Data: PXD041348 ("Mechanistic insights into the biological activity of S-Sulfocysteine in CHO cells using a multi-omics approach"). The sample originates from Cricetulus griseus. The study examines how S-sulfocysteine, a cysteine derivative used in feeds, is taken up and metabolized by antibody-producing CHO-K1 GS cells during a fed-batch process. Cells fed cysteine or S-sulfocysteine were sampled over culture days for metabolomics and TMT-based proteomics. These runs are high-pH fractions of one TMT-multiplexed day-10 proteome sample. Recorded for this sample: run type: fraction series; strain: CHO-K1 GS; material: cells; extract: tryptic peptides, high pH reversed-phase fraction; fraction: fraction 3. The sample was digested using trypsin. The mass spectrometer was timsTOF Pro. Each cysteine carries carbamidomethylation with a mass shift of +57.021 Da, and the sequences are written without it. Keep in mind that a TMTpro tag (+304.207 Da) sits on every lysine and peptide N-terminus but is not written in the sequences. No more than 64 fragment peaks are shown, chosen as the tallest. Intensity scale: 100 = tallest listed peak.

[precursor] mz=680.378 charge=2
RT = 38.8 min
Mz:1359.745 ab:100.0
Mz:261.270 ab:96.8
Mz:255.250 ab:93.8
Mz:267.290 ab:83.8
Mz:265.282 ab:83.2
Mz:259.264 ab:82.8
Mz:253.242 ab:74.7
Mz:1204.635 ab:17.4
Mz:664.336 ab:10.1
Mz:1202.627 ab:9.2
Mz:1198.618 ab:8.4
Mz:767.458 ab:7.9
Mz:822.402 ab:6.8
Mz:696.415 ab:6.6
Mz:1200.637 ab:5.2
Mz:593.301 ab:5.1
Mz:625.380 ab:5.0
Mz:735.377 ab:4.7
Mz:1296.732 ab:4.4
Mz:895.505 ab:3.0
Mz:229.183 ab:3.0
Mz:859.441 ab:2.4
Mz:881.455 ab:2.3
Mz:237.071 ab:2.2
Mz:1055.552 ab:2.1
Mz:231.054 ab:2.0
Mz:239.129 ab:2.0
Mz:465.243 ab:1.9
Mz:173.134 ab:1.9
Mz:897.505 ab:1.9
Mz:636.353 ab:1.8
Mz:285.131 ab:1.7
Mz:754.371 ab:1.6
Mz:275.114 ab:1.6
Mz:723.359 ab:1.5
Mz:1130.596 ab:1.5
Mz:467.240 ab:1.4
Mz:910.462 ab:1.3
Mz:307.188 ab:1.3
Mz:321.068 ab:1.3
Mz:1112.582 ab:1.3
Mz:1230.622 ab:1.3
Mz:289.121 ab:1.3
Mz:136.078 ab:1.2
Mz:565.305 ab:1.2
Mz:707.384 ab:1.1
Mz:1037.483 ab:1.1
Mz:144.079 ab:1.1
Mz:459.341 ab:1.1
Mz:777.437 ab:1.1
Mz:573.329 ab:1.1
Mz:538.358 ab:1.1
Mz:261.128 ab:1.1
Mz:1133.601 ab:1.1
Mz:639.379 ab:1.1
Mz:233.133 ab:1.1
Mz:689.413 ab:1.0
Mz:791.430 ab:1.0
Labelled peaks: 538.358: y2+ | 625.380: y3+ | 696.415: y4+ | 767.458: y5+ | 895.505: y6+ | 465.243: b1+ | 593.301: b2+ | 664.336: b3+ | 735.377: b4+ | 822.402: b5+ | 565.305: a2+ | 636.353: a3+ | 707.384: a4+ | 1359.745: precursor+
Proposed peptides:
  CQAASSK (prob. 90%)
Modifications: only the fixed ones; Formula: C44[13C]14H100N12[15N]4O18S; Calculated mass: 1358.7473 Da; Matched intensity: 20%; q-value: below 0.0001